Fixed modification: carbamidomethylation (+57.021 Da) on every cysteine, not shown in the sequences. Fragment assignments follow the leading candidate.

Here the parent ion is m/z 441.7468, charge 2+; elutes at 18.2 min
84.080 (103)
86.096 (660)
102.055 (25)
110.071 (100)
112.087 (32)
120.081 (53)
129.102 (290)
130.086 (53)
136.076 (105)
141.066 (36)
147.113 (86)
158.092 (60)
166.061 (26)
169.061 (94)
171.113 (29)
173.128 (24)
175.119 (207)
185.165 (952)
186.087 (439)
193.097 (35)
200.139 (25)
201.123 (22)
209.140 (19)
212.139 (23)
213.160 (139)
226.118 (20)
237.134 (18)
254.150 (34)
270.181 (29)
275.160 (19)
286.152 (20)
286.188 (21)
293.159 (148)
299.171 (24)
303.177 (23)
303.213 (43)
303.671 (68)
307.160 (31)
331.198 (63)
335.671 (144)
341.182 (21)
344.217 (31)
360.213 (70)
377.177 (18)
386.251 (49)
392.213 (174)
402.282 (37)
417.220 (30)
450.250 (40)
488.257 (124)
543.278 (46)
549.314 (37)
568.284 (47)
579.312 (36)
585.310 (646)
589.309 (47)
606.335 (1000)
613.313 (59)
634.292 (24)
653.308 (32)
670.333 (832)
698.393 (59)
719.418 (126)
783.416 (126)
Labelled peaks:
175.119 → y1 +R
303.213 → y2 +K
450.250 → y3 +M[+15.9949]
613.313 → y4 +Y
307.160 → y4(2+)
670.333 → y5 +G
335.671 → y5(2+)
783.416 → y6 +I
392.213 → y6(2+)
213.160 → b2 +VI
270.181 → b3 +G
158.092 → y1-NH3
286.188 → y2-NH3
386.251 → y3-CH4SO
549.314 → y4-CH4SO
275.160 → y4-CH4SO(2+)
606.335 → y5-CH4SO
653.308 → y5-NH3
303.671 → y5-CH4SO(2+)
719.418 → y6-CH4SO
360.213 → y6-CH4SO(2+)
185.165 → a2
171.113 → int. IG
84.080 → Imm-K-NH3
86.096 → Imm-L/I
112.087 → Imm-R-NH3
136.076 → Imm-Y
Candidate peptides:
* VIGYM[+15.9949]KR (very high)
Mods: oxidation on M5; Elemental formula: C39H67N11O10S; Theoretical neutral mass: 881.4793 Da; Bonds covered: 6 of 6; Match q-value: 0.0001; Measured neutral mass: 881.479 Da; Residues whose order the peaks leave open: none
Apparently also in the isolation window: ANLPANQR (2+), giving b2 186.087, b3 299.171, y2 303.177, y3 417.220, y4 488.257, y5 585.310, y6 698.393

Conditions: The biological material was derived from Prevotella intermedia ATCC 25611 = DSM 20706. Conditions of this sample: strain: ATCC 25611; medium: brain-heart infusion and tryptic soy broth with hemin, vitamin K and cysteine; time: 24 h growth. Cleaved with trypsin. The peptides were measured on Orbitrap Fusion Lumos.